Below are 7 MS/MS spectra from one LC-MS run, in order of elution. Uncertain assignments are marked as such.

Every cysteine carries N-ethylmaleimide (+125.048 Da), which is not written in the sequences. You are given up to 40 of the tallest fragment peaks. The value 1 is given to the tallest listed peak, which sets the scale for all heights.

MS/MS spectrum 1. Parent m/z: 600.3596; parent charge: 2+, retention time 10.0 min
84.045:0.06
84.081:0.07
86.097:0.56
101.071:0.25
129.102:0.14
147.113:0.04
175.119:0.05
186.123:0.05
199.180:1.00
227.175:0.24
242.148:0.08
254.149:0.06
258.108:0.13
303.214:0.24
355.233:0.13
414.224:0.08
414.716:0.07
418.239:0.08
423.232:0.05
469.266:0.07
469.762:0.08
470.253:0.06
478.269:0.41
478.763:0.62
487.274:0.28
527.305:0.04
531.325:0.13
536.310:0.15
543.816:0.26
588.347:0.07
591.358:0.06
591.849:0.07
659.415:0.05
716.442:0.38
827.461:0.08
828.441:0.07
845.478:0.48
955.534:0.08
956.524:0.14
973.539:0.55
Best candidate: LIQEGKLDRK
ID confidence: 0.99
Formula: C52H94N16O16; Precursor mass error: +1.1 ppm
Ion assignments:
84.045:0.06 <immonium E-18>
84.081:0.07 <immonium K-17>
86.097:0.56 <immonium L/I>
101.071:0.25 <immonium Q>
129.102:0.14 <y1-18>
147.113:0.04 <y1>
175.119:0.05 <?>
186.123:0.05 <GK internal>
199.180:1.00 <a2>
227.175:0.24 <b2>
242.148:0.08 <IQ internal>
254.149:0.06 <?>
258.108:0.13 <QE internal>
303.214:0.24 <y2>
355.233:0.13 <b3>
414.224:0.08 <?>
414.716:0.07 <?>
418.239:0.08 <y3>
423.232:0.05 <?>
469.266:0.07 <?>
469.762:0.08 <?>
470.253:0.06 <?>
478.269:0.41 <y8-18^2>
478.763:0.62 <y8-17^2>
487.274:0.28 <y8^2>
527.305:0.04 <b9^2>
531.325:0.13 <y4>
536.310:0.15 <?>
543.816:0.26 <y9^2>
588.347:0.07 <?>
591.358:0.06 <p-18^2>
591.849:0.07 <p-17^2>
659.415:0.05 <y5>
716.442:0.38 <y6>
827.461:0.08 <?>
828.441:0.07 <?>
845.478:0.48 <y7>
955.534:0.08 <y8-18>
956.524:0.14 <?>
973.539:0.55 <y8>

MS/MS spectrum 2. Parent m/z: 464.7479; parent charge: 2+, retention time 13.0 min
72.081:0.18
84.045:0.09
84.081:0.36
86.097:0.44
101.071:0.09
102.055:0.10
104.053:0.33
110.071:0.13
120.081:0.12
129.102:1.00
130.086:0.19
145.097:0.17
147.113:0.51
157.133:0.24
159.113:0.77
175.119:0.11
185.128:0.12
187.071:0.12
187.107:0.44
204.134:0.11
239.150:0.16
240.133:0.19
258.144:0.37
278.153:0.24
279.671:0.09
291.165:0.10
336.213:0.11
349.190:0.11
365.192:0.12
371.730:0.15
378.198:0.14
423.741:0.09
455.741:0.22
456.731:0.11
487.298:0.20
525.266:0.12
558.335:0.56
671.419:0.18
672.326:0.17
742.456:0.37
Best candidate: QKFFSSGK
ID confidence: 0.99
Formula: C43H65N11O12; Precursor mass error: -0.2 ppm; Protein match: Carnitine O-palmitoyltransferase 1, muscle isoform (Cpt1b, Q63704); Location: 397-404
Ion assignments:
72.081:0.18 <?>
84.045:0.09 <immonium Q-17>
84.081:0.36 <immonium K-17>
86.097:0.44 <?>
101.071:0.09 <a1>
102.055:0.10 <?>
104.053:0.33 <?>
110.071:0.13 <?>
120.081:0.12 <immonium F>
129.102:1.00 <y1-18>
130.086:0.19 <y1-17>
145.097:0.17 <?>
147.113:0.51 <y1>
157.133:0.24 <?>
159.113:0.77 <?>
175.119:0.11 <?>
185.128:0.12 <?>
187.071:0.12 <?>
187.107:0.44 <y2-17>
204.134:0.11 <y2>
239.150:0.16 <b2-18>
240.133:0.19 <b2-17>
258.144:0.37 <?>
278.153:0.24 <?>
279.671:0.09 <?>
291.165:0.10 <y3>
336.213:0.11 <?>
349.190:0.11 <?>
365.192:0.12 <?>
371.730:0.15 <?>
378.198:0.14 <y4>
423.741:0.09 <?>
455.741:0.22 <p-18^2>
456.731:0.11 <?>
487.298:0.20 <?>
525.266:0.12 <y5>
558.335:0.56 <?>
671.419:0.18 <?>
672.326:0.17 <?>
742.456:0.37 <?>

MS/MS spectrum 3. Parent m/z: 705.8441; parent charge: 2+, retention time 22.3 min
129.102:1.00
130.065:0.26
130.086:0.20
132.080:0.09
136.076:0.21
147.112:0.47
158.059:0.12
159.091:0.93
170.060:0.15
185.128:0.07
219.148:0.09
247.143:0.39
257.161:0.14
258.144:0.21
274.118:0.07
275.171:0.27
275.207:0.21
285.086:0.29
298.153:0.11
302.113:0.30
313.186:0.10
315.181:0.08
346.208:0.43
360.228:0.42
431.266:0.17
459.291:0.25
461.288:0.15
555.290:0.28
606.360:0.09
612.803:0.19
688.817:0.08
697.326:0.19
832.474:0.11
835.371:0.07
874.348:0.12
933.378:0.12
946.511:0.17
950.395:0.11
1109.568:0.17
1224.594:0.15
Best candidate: WDYNKNEWKK
ID confidence: 0.99
Formula: C66H91N17O18; Precursor mass error: +0.6 ppm
Ion assignments:
129.102:1.00 <y1-18>
130.065:0.26 <?>
130.086:0.20 <y1-17>
132.080:0.09 <?>
136.076:0.21 <immonium Y>
147.112:0.47 <y1>
158.059:0.12 <?>
159.091:0.93 <immonium W>
170.060:0.15 <?>
185.128:0.07 <?>
219.148:0.09 <?>
247.143:0.39 <?>
257.161:0.14 <?>
258.144:0.21 <?>
274.118:0.07 <a2>
275.171:0.27 <?>
275.207:0.21 <y2>
285.086:0.29 <?>
298.153:0.11 <?>
302.113:0.30 <b2>
313.186:0.10 <?>
315.181:0.08 <WK internal>
346.208:0.43 <?>
360.228:0.42 <?>
431.266:0.17 <?>
459.291:0.25 <?>
461.288:0.15 <y3>
555.290:0.28 <y8^2>
606.360:0.09 <?>
612.803:0.19 <y9^2>
688.817:0.08 <?>
697.326:0.19 <p-17^2>
832.474:0.11 <y6>
835.371:0.07 <?>
874.348:0.12 <?>
933.378:0.12 <b7-17>
946.511:0.17 <y7>
950.395:0.11 <b7>
1109.568:0.17 <y8>
1224.594:0.15 <y9>

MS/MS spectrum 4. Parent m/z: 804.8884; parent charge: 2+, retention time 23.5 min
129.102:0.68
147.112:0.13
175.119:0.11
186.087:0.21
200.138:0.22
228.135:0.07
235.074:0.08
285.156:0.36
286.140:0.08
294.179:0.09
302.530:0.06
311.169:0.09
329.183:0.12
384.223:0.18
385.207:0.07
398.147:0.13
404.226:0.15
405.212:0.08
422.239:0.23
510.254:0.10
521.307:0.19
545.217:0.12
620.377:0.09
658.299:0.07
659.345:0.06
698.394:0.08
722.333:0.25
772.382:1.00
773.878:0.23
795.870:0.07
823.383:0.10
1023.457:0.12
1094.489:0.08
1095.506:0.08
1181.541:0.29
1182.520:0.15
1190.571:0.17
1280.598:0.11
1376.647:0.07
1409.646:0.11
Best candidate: AKEVSAAETPDSFEK
ID confidence: 0.95
Formula: C69H109N17O27; Precursor mass error: -3.5 ppm; Protein match: RGD1563224 protein (Tmem65, A1L1L9); Location: 110-124
Ion assignments:
129.102:0.68 <y1-18>
147.112:0.13 <y1>
175.119:0.11 <?>
186.087:0.21 <?>
200.138:0.22 <b2>
228.135:0.07 <?>
235.074:0.08 <?>
285.156:0.36 <?>
286.140:0.08 <?>
294.179:0.09 <?>
302.530:0.06 <?>
311.169:0.09 <b3-18>
329.183:0.12 <b3>
384.223:0.18 <?>
385.207:0.07 <?>
398.147:0.13 <?>
404.226:0.15 <?>
405.212:0.08 <y3-18>
422.239:0.23 <?>
510.254:0.10 <y4>
521.307:0.19 <?>
545.217:0.12 <?>
620.377:0.09 <?>
658.299:0.07 <b13-18^2>
659.345:0.06 <?>
698.394:0.08 <?>
722.333:0.25 <y6>
772.382:1.00 <?>
773.878:0.23 <?>
795.870:0.07 <p-18^2>
823.383:0.10 <y7>
1023.457:0.12 <y9>
1094.489:0.08 <y10>
1095.506:0.08 <?>
1181.541:0.29 <y11>
1182.520:0.15 <?>
1190.571:0.17 <?>
1280.598:0.11 <y12>
1376.647:0.07 <?>
1409.646:0.11 <y13>

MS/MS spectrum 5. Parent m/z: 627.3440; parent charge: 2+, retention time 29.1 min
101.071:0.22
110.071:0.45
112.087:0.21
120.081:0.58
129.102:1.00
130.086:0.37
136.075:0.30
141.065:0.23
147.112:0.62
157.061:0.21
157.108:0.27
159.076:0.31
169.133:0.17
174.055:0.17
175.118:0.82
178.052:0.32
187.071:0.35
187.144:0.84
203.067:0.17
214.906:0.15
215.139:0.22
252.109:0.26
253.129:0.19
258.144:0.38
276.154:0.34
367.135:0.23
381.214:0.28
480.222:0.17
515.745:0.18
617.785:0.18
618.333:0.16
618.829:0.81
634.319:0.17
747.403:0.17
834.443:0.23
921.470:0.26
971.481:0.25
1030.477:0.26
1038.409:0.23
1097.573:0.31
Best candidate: RPVVGQCTIR
ID confidence: 0.60
Not ruled out: something unlisted (0.40)
Ion assignments:
101.071:0.22 <immonium Q>
110.071:0.45 <?>
112.087:0.21 <immonium R-17>
120.081:0.58 <?>
129.102:1.00 <?>
130.086:0.37 <?>
136.075:0.30 <?>
141.065:0.23 <?>
147.112:0.62 <?>
157.061:0.21 <?>
157.108:0.27 <y1-18>
159.076:0.31 <?>
169.133:0.17 <?>
174.055:0.17 <?>
175.118:0.82 <y1>
178.052:0.32 <?>
187.071:0.35 <?>
187.144:0.84 <?>
203.067:0.17 <?>
214.906:0.15 <?>
215.139:0.22 <?>
252.109:0.26 <?>
253.129:0.19 <?>
258.144:0.38 <?>
276.154:0.34 <?>
367.135:0.23 <?>
381.214:0.28 <?>
480.222:0.17 <?>
515.745:0.18 <?>
617.785:0.18 <?>
618.333:0.16 <p-18^2>
618.829:0.81 <p-17^2>
634.319:0.17 <?>
747.403:0.17 <?>
834.443:0.23 <?>
921.470:0.26 <?>
971.481:0.25 <?>
1030.477:0.26 <?>
1038.409:0.23 <?>
1097.573:0.31 <y9>

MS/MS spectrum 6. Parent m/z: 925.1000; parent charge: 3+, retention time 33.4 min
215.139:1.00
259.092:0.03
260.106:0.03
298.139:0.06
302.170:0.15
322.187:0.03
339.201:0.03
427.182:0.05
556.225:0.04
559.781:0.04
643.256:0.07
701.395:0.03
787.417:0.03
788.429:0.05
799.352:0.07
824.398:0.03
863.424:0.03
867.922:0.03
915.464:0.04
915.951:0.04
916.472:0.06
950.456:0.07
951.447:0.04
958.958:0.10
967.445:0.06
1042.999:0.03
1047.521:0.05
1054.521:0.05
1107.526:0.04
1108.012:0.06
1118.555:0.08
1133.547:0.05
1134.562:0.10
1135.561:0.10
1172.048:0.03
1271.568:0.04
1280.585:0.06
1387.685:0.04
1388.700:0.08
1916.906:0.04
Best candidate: KTM[Oxidation]KETQSPAPLQNSSGDPAEEESPV
ID confidence: 0.90
Formula: C114H185N31O47S; Precursor mass error: +0.8 ppm; Protein match: Monocarboxylate transporter 1 (Slc16a1, P53987); Location: 469-494
Ion assignments:
215.139:1.00 <y2>
259.092:0.03 <EE internal>
260.106:0.03 <?>
298.139:0.06 <PAE internal>
302.170:0.15 <y3>
322.187:0.03 <?>
339.201:0.03 <PLQ internal>
427.182:0.05 <PAEE internal>
556.225:0.04 <PAEEE internal>
559.781:0.04 <b10^2>
643.256:0.07 <PAEEES internal>
701.395:0.03 <?>
787.417:0.03 <?>
788.429:0.05 <?>
799.352:0.07 <?>
824.398:0.03 <?>
863.424:0.03 <b7>
867.922:0.03 <?>
915.464:0.04 <?>
915.951:0.04 <?>
916.472:0.06 <?>
950.456:0.07 <b8>
951.447:0.04 <?>
958.958:0.10 <b18^2>
967.445:0.06 <?>
1042.999:0.03 <b20^2>
1047.521:0.05 <b9>
1054.521:0.05 <?>
1107.526:0.04 <b21^2>
1108.012:0.06 <?>
1118.555:0.08 <b10>
1133.547:0.05 <?>
1134.562:0.10 <?>
1135.561:0.10 <?>
1172.048:0.03 <b22^2>
1271.568:0.04 <b24-17^2>
1280.585:0.06 <?>
1387.685:0.04 <?>
1388.700:0.08 <?>
1916.906:0.04 <b18>

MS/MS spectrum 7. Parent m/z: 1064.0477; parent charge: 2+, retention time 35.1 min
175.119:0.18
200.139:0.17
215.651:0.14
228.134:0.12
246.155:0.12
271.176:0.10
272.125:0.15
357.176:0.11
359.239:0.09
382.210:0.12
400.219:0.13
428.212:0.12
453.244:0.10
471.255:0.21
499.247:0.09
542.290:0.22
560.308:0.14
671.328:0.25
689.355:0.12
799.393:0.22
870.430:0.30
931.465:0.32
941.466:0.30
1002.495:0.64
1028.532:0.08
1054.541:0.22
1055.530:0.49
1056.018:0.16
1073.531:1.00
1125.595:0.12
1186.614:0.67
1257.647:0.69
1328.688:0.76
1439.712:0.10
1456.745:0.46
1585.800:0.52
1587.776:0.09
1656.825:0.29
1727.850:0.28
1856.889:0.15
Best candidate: AKAEAAEQAALAANQESNIAR
ID confidence: 0.99
Formula: C87H147N29O33; Precursor mass error: +4.3 ppm; Protein match: Junctophilin-2 (Jph2, Q2PS20); Location: 390-410
Ion assignments:
175.119:0.18 <y1>
200.139:0.17 <b2>
215.651:0.14 <?>
228.134:0.12 <NI internal>
246.155:0.12 <y2>
271.176:0.10 <b3>
272.125:0.15 <AEA internal>
357.176:0.11 <?>
359.239:0.09 <y3>
382.210:0.12 <b4-18>
400.219:0.13 <b4>
428.212:0.12 <?>
453.244:0.10 <b5-18>
471.255:0.21 <b5>
499.247:0.09 <?>
542.290:0.22 <b6>
560.308:0.14 <y5>
671.328:0.25 <b7>
689.355:0.12 <y6>
799.393:0.22 <b8>
870.430:0.30 <b9>
931.465:0.32 <y8>
941.466:0.30 <b10>
1002.495:0.64 <y9>
1028.532:0.08 <y20^2>
1054.541:0.22 <b11>
1055.530:0.49 <p-17^2>
1056.018:0.16 <?>
1073.531:1.00 <y10>
1125.595:0.12 <b12>
1186.614:0.67 <y11>
1257.647:0.69 <y12>
1328.688:0.76 <y13>
1439.712:0.10 <y14-17>
1456.745:0.46 <y14>
1585.800:0.52 <y15>
1587.776:0.09 <?>
1656.825:0.29 <y16>
1727.850:0.28 <y17>
1856.889:0.15 <y18>

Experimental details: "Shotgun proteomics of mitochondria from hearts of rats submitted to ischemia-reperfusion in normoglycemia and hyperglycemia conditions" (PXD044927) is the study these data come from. The analysed material came from Rattus norvegicus. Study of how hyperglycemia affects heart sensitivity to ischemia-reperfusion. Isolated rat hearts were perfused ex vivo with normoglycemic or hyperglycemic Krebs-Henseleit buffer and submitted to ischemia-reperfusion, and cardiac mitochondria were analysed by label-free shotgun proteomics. Sample details: material: cardiac mitochondria; treatment: ex vivo ischemia-reperfusion; medium: hyperglycemic Krebs-Henseleit buffer. Digestion of the proteins employed trypsin. Measured on Q Exactive HF.